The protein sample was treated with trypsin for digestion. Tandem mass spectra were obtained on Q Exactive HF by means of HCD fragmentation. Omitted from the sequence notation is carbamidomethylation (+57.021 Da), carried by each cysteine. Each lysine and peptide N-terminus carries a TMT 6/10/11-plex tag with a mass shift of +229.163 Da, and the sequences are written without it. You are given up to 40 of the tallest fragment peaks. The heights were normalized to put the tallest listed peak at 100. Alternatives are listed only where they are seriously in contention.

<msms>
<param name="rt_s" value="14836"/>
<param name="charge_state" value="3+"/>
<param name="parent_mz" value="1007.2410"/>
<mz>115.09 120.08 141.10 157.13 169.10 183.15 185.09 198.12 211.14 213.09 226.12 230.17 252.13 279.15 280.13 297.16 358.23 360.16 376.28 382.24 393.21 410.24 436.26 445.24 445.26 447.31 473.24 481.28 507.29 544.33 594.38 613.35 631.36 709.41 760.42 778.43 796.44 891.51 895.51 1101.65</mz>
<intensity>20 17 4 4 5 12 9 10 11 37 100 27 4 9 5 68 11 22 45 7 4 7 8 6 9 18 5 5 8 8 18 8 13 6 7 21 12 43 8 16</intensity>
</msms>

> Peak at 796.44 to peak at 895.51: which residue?
They sit 99.07 apart, and that matches valine (V) (residue mass 99.07).

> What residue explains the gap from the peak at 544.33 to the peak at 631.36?
Gap of 87.03 observed, consistent with residue mass 87.03 for serine (S).

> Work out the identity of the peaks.
ion	m/z
y1 +K	376.28
y2 +A	447.31
y3 +F	594.38
y4 +D	709.41
y5 +S	796.44
y6 +V	895.51
b1 +Q	358.23
b2 +S	445.26
b3 +V	544.33
b4 +S	631.36
b5 +F	778.43
b6 +L	891.51
b8 +PL	1101.65
b4-H2O	613.35
b5-H2O	760.42
int. PQA	297.16
int. PDF	360.16
int. LPQA	410.24
int. PLPQ	436.26
int. SFLP	445.24
int. PDFL	473.24
int. PQALA	481.28
int. PLPQA	507.29
imm. F	120.08
whole tag	230.17

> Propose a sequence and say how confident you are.
QSVSFLPLPQALAAPDFLVSDFAK
How sure: confident, 99%

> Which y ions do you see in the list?
y1, y2, y3, y4, y5 and y6.